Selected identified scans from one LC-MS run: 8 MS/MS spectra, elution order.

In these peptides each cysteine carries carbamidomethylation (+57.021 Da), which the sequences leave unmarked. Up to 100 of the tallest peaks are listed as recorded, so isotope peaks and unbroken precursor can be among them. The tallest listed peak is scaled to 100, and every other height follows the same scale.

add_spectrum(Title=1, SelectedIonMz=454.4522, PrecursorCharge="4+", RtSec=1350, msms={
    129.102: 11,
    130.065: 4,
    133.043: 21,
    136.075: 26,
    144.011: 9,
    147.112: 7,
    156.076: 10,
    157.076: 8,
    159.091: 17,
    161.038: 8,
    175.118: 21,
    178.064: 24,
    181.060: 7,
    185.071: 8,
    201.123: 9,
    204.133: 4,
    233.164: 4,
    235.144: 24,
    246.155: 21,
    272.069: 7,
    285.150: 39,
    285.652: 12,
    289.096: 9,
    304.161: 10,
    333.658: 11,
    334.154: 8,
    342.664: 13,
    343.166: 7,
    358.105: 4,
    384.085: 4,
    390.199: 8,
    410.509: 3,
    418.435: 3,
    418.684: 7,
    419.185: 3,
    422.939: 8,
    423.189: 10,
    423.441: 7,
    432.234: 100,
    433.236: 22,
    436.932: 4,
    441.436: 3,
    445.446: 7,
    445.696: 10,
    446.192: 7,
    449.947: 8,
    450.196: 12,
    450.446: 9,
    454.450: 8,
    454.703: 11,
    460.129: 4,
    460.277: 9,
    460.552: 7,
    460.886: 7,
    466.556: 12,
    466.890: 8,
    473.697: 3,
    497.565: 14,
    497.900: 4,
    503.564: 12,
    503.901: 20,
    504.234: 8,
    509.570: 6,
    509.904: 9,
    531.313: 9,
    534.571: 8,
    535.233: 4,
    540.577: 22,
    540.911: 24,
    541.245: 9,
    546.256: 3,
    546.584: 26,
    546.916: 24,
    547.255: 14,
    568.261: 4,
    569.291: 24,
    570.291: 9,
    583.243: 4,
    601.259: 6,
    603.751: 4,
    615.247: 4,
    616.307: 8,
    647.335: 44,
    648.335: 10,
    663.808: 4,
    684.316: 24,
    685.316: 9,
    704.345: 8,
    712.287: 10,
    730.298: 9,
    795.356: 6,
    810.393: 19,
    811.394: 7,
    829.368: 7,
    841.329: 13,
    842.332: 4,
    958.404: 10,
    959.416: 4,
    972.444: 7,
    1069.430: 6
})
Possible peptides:
* CQEADREELN[Deamidated]HWAR: 99%
Calculated monoisotopic mass: 1813.7802 Da
Protein's organism: Homo sapiens
Observed mass: 1813.780 Da
Labelled peaks:
133.043: a1
159.091: W immonium
175.118: y1
246.155: y2
272.069: b2-17
285.150: y4^2+
285.652: y4^2+ isotope
289.096: b2
334.154: y5-17^2+
342.664: y5^2+
343.166: y5^2+ isotope
432.234: y3
433.236: y3 isotope
449.947: parent-18^4+
450.196: parent-17^4+
450.446: parent-17^4+ isotope
454.450: parent^4+
454.703: parent^4+ isotope
466.556: y11^3+
466.890: y11^3+ isotope
509.570: y12^3+
509.904: y12^3+ isotope
569.291: y4
570.291: y4 isotope
663.808: y10^2+
684.316: y5
685.316: y5 isotope

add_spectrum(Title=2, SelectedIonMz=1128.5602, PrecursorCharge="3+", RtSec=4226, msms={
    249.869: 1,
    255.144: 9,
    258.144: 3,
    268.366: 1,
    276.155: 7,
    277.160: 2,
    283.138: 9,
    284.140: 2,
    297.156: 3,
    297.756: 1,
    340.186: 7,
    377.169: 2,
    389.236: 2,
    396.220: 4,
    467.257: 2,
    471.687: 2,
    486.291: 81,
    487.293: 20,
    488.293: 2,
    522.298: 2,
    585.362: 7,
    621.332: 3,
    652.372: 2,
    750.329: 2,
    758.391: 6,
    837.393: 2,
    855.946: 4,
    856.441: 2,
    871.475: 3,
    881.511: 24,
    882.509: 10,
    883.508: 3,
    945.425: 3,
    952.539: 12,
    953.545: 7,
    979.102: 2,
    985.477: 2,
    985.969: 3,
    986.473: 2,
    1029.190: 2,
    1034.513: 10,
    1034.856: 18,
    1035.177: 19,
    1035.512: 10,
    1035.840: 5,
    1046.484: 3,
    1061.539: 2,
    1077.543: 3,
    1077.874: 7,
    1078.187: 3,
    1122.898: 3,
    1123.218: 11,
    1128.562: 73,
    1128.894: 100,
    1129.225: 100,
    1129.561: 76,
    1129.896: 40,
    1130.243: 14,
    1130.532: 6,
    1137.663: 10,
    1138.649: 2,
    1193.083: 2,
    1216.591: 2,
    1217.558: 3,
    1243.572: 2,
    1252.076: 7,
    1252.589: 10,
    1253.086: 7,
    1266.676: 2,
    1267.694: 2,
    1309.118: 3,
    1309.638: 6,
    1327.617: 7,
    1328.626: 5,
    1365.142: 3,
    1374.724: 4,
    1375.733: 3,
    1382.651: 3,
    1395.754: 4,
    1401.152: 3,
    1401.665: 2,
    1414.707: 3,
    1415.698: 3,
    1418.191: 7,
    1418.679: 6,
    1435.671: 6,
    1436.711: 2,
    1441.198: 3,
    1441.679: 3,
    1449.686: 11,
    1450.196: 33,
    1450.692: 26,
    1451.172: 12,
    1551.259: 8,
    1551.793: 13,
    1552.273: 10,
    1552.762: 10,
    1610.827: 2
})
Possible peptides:
* GPGAPGLAHLQESQAGSDTDVEEGKAPQAVPLEK: 90%
Calculated monoisotopic mass: 3382.6641 Da
Protein's organism: Homo sapiens
Observed mass: 3382.659 Da
Labelled peaks:
255.144: a4
258.144: y2-18
276.155: y2
277.160: y2 isotope
283.138: b4
284.140: b4 isotope
297.156: internal APQ
340.186: internal PLE
389.236: y3
396.220: internal PQAV
486.291: y4
487.293: y4 isotope
488.293: y4 2nd isotope
585.362: y5
621.332: b8
758.391: b9
837.393: b18^2+
855.946: y16^2+
856.441: y16^2+ isotope
871.475: b10
881.511: y8
882.509: y8 isotope
883.508: y8 2nd isotope
945.425: b20^2+
952.539: y9
953.545: y9 isotope
985.477: y19^2+
1122.898: parent-17^3+
1128.562: parent^3+
1128.894: parent^3+ isotope
1129.225: parent^3+ 2nd isotope
1129.561: parent^3+ 3rd isotope
1137.663: y11
1193.083: y23^2+
1216.591: b25^2+
1243.572: b26-17^2+
1252.076: b26^2+
1266.676: y12
1395.754: y13
1414.707: b15
1441.198: b30-17^2+
1449.686: b30^2+
1450.196: b30^2+ isotope
1450.692: b30^2+ 2nd isotope
1551.259: y30^2+

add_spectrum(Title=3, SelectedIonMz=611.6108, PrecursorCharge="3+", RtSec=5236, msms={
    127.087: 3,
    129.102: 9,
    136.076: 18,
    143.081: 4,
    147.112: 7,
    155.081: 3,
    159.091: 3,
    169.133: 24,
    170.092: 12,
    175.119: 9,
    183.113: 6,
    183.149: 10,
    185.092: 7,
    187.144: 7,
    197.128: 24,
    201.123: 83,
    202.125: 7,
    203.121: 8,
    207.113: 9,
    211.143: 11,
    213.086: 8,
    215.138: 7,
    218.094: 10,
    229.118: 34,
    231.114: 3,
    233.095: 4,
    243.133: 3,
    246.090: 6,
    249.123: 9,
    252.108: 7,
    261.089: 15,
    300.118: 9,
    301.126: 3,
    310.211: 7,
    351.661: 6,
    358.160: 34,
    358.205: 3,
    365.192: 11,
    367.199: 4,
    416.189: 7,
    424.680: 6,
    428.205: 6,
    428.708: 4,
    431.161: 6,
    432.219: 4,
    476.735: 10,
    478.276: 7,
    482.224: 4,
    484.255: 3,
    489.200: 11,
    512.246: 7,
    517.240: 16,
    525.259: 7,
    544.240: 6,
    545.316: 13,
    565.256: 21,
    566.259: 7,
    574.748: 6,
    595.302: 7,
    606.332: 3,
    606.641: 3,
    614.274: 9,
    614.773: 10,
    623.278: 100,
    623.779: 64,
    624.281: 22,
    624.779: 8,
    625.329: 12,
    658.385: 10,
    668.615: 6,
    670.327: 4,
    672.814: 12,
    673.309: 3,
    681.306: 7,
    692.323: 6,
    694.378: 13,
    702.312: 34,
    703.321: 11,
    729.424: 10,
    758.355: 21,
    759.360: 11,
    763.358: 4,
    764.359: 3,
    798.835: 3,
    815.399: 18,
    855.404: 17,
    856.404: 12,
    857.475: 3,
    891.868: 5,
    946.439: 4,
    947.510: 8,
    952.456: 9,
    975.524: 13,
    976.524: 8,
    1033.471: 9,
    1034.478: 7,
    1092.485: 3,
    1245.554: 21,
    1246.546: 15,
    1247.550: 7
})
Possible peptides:
* DLEMVPDSMLHSSSER: 99%
Calculated monoisotopic mass: 1831.8080 Da
Protein's organism: Homo sapiens
Observed mass: 1831.811 Da
Labelled peaks:
169.133: internal VP-28
175.119: y1
185.092: internal PD-28
197.128: internal VP
201.123: a2
202.125: a2 isotope
203.121: internal MV-28
213.086: internal PD
215.138: internal LE-28
229.118: b2
231.114: internal MV
233.095: internal EM-28
243.133: internal LE
261.089: internal EM
300.118: internal PDS
351.661: y6^2+
358.160: b3
431.161: internal PDSM
489.200: b4
517.240: y9^2+
544.240: internal PDSML
565.256: y5
566.259: y5 isotope
574.748: y10^2+
614.274: y11-18^2+
614.773: y11-18^2+ isotope
623.278: y11^2+
623.779: y11^2+ isotope
624.281: y11^2+ 2nd isotope
624.779: y11^2+ 3rd isotope
672.814: y12^2+
702.312: y6
703.321: y6 isotope
815.399: y7
946.439: y8
1033.471: y9
1034.478: y9 isotope
1245.554: y11

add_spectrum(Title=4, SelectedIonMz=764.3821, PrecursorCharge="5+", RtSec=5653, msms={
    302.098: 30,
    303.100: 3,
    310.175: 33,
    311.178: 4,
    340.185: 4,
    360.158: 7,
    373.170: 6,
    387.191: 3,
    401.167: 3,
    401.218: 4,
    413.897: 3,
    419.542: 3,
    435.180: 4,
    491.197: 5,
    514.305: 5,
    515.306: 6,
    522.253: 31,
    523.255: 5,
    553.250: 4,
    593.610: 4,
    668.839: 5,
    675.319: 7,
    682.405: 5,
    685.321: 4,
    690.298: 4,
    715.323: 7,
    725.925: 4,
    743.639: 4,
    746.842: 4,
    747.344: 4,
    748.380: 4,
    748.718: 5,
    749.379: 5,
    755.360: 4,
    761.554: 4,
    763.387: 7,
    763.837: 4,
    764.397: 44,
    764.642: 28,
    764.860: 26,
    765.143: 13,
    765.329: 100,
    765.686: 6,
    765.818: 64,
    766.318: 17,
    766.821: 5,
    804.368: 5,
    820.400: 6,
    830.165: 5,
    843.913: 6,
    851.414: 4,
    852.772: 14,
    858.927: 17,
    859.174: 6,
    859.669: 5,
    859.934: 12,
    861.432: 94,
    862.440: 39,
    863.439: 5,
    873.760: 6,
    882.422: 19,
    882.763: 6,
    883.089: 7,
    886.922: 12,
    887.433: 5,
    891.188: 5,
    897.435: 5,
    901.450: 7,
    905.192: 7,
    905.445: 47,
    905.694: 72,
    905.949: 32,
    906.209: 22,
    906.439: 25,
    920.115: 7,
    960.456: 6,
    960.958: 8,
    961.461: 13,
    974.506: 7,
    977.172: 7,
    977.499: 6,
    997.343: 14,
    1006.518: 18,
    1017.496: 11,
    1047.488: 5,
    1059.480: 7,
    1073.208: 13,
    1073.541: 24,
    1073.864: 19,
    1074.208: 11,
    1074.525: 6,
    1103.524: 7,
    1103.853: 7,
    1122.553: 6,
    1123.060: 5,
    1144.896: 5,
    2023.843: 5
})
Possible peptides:
* SLGEDVSDSGTSKPSKPLLFSSASSQNHIPIEPDYK: 90%
Calculated monoisotopic mass: 3816.8694 Da
Protein's organism: Homo sapiens
Observed mass: 3816.874 Da
Labelled peaks:
302.098: internal GED
303.100: internal GED isotope
310.175: y2
311.178: y2 isotope
340.185: internal PIE
401.167: internal GEDV
522.253: y4
523.255: y4 isotope
715.323: b15-18^2+
748.380: y20^3+
748.718: y20^3+ isotope
755.360: y13-18^2+
861.432: y7
862.440: y7 isotope
863.439: y7 2nd isotope
886.922: y16^2+
960.456: y17^2+
960.958: y17^2+ isotope
961.461: y17^2+ 2nd isotope
974.506: y8
1073.208: y30^3+
1073.541: y30^3+ isotope

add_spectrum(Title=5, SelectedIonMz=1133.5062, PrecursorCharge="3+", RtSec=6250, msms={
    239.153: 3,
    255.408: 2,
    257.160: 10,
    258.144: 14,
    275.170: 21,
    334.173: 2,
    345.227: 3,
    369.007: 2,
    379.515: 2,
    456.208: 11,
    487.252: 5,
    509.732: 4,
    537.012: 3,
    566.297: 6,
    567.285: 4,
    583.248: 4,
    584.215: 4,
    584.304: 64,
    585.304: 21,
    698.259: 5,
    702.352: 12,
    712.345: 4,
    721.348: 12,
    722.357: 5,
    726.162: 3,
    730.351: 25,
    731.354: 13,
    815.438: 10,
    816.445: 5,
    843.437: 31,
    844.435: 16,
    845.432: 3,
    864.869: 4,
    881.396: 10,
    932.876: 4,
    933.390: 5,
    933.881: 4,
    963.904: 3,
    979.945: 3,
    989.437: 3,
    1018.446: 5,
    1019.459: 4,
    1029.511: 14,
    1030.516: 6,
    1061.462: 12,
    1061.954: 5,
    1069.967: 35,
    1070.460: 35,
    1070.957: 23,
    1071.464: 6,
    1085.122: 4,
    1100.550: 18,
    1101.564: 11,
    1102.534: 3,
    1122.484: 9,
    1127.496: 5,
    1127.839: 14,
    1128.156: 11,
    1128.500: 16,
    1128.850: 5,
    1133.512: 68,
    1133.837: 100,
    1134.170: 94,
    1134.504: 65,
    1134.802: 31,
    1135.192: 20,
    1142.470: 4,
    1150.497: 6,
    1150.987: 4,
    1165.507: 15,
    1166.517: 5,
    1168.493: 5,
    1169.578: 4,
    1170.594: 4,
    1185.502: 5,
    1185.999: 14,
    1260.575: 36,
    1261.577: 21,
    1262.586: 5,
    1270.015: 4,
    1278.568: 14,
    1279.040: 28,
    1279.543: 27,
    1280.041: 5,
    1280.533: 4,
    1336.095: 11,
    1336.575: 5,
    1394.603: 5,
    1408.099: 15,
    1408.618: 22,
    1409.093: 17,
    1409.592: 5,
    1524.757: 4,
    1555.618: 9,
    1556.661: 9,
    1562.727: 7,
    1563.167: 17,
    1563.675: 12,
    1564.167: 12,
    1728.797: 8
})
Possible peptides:
* LGYTTGHIWACPPSEGDDYIFHCHPPDQK: 99%
Calculated monoisotopic mass: 3397.4921 Da
Protein's organism: Homo sapiens
Observed mass: 3397.497 Da
Labelled peaks:
257.160: y2-18
258.144: y2-17
275.170: y2
334.173: b3
487.252: y4
509.732: y8^2+
566.297: y5-18
567.285: y5-17
584.304: y5
585.304: y5 isotope
702.352: a7
712.345: b7-18
721.348: y11^2+
730.351: b7
731.354: b7 isotope
815.438: a8
816.445: a8 isotope
843.437: b8
844.435: b8 isotope
845.432: b8 2nd isotope
864.869: y14^2+
881.396: y7
963.904: y16-18^2+
1018.446: y8
1029.511: b9
1030.516: b9 isotope
1061.462: y18-17^2+
1069.967: y18^2+
1070.460: y18^2+ isotope
1070.957: y18^2+ 2nd isotope
1071.464: y18^2+ 3rd isotope
1100.550: b10
1127.496: parent-18^3+
1127.839: parent-17^3+
1165.507: y9
1166.517: y9 isotope
1185.502: y20^2+
1260.575: b11
1261.577: b11 isotope
1262.586: b11 2nd isotope
1270.015: y21-17^2+
1394.603: y23-18^2+
1408.099: b24^2+

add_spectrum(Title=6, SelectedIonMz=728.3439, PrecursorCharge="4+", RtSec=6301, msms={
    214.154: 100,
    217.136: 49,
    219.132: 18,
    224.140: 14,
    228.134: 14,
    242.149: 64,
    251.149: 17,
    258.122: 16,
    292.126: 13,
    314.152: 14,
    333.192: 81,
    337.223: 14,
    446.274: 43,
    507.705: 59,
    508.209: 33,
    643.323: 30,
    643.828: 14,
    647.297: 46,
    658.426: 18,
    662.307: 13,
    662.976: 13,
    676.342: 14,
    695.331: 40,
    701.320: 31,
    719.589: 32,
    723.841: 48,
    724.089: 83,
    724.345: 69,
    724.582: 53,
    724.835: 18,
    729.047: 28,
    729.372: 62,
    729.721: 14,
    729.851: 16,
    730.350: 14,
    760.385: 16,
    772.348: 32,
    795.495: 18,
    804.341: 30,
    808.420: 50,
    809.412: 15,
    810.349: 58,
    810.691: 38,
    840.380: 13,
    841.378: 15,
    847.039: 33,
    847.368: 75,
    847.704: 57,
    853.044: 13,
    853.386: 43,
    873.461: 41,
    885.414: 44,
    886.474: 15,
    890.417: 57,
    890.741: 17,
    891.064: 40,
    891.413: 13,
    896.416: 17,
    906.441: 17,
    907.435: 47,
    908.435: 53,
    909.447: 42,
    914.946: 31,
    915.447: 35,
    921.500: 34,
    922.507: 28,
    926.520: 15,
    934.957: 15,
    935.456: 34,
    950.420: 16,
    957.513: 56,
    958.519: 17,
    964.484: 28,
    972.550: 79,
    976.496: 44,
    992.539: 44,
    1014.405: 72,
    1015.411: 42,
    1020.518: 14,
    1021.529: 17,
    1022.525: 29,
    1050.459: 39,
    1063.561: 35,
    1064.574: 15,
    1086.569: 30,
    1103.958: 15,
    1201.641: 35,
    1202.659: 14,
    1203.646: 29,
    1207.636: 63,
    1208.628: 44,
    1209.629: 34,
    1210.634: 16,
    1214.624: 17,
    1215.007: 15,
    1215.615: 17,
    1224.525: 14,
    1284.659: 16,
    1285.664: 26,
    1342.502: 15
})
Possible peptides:
* QIIQDNVDGHSSSEDAGACMHLVIWK: 99%
Calculated monoisotopic mass: 2909.3436 Da
Protein's organism: Homo sapiens
Observed mass: 2909.346 Da
Labelled peaks:
214.154: a2
224.140: b2-18
242.149: b2
333.192: y2
337.223: b3-18
446.274: y3
643.323: y11^2+
643.828: y11^2+ isotope
658.426: y5
662.307: y18^3+
695.331: b6-17
723.841: parent-18^4+
724.089: parent-17^4+
724.345: parent-17^4+ isotope
795.495: y6
804.341: b15-18^2+
890.417: y24^3+
908.435: b8-18
909.447: b8-18 isotope
926.520: y7
1050.459: y19^2+
1086.569: y8
1214.624: y10
1224.525: b23-17^2+
1285.664: y11

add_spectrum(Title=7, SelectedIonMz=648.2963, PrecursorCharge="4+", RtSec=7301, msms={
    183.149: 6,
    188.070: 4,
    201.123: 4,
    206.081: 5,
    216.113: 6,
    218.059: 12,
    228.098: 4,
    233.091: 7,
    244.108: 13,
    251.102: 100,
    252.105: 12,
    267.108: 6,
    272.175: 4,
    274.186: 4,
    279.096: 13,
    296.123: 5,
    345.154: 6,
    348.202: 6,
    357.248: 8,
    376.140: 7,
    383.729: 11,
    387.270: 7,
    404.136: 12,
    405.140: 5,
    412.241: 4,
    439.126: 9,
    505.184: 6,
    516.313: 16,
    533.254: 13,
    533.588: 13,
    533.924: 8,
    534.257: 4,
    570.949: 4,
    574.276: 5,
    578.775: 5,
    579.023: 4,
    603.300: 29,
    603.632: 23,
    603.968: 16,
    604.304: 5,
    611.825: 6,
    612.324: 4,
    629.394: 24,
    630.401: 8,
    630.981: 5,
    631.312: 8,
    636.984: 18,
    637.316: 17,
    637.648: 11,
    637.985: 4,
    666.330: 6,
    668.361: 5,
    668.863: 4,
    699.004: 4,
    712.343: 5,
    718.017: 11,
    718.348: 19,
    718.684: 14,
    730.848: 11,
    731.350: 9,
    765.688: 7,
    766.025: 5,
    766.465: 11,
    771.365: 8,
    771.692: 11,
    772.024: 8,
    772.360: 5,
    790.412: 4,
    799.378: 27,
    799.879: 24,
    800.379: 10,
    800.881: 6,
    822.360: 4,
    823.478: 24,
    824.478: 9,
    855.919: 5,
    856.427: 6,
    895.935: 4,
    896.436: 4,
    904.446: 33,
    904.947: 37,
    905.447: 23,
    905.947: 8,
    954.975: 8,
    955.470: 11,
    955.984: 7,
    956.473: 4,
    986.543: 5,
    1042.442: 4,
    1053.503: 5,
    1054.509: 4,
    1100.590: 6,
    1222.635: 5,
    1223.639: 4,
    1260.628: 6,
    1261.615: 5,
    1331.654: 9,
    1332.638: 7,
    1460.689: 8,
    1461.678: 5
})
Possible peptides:
* DYCGWTPLHEACNYGHLEIVR: 99%
Calculated monoisotopic mass: 2589.1529 Da
Protein's organism: Homo sapiens
Observed mass: 2589.156 Da
Labelled peaks:
216.113: internal GW-28
218.059: internal CG
244.108: internal GW
251.102: a2
252.105: a2 isotope
267.108: internal HE
274.186: y2
279.096: b2
345.154: internal GWT
348.202: internal PLH
383.729: y6^2+
387.270: y3
404.136: internal CGW
405.140: internal CGW isotope
412.241: y7^2+
439.126: b3
505.184: internal CGWT
516.313: y4
533.254: y13^3+
533.588: y13^3+ isotope
533.924: y13^3+ 2nd isotope
534.257: y13^3+ 3rd isotope
570.949: y14^3+
578.775: y19^4+
579.023: y19^4+ isotope
603.300: y15^3+
603.632: y15^3+ isotope
603.968: y15^3+ 2nd isotope
604.304: y15^3+ 3rd isotope
629.394: y5
630.401: y5 isotope
636.984: y16^3+
637.316: y16^3+ isotope
637.648: y16^3+ 2nd isotope
637.985: y16^3+ 3rd isotope
666.330: y11^2+
699.004: y17^3+
718.017: y18^3+
718.348: y18^3+ isotope
718.684: y18^3+ 2nd isotope
730.848: y12^2+
731.350: y12^2+ isotope
766.465: y6
771.365: y19^3+
799.378: y13^2+
799.879: y13^2+ isotope
800.379: y13^2+ 2nd isotope
800.881: y13^2+ 3rd isotope
823.478: y7
824.478: y7 isotope
855.919: y14^2+
856.427: y14^2+ isotope
895.935: y15-17^2+
896.436: y15-17^2+ isotope
904.446: y15^2+
904.947: y15^2+ isotope
905.447: y15^2+ 2nd isotope
905.947: y15^2+ 3rd isotope
954.975: y16^2+
955.470: y16^2+ isotope
986.543: y8
1100.590: y9
1260.628: y10
1331.654: y11
1460.689: y12

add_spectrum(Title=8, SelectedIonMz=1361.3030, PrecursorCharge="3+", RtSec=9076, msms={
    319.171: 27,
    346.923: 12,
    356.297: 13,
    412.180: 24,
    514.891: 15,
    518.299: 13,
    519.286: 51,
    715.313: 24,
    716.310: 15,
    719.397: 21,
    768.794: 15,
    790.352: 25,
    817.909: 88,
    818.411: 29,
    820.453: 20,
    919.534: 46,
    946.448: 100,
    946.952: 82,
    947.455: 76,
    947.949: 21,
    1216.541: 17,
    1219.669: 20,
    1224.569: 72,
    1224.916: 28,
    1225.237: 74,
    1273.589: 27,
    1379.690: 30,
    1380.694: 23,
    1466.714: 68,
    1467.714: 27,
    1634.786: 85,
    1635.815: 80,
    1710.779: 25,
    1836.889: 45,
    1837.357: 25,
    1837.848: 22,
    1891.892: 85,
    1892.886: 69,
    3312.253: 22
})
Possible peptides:
* TYFPGPPGDGHPEPSPLEDLSPCPASCGSGVVTTVTVSGR: 90%
Calculated monoisotopic mass: 4080.8833 Da
Protein's organism: Homo sapiens
Observed mass: 4080.887 Da
Labelled peaks:
319.171: y3
412.180: b3
519.286: y5
719.397: y7
817.909: y17^2+
818.411: y17^2+ isotope
820.453: y8
919.534: y9
946.448: y19^2+
946.952: y19^2+ isotope
947.455: y19^2+ 2nd isotope
947.949: y19^2+ 3rd isotope
1219.669: y13
1273.589: y25^2+
1379.690: y14
1380.694: y14 isotope
1466.714: y15
1467.714: y15 isotope
1634.786: y17
1891.892: y19
1892.886: y19 isotope

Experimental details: Species sampled: Homo sapiens. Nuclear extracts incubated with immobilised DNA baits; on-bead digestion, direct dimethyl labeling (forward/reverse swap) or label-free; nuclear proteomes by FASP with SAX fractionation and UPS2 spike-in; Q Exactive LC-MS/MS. Experimental condition: strain: K562; treatment: none (nuclear proteome); extract: nuclear extract, FASP digest; method: label-free, SAX fractionation; fraction: SAX pH 4. The digestion used trypsin. The method of fragmentation was HCD.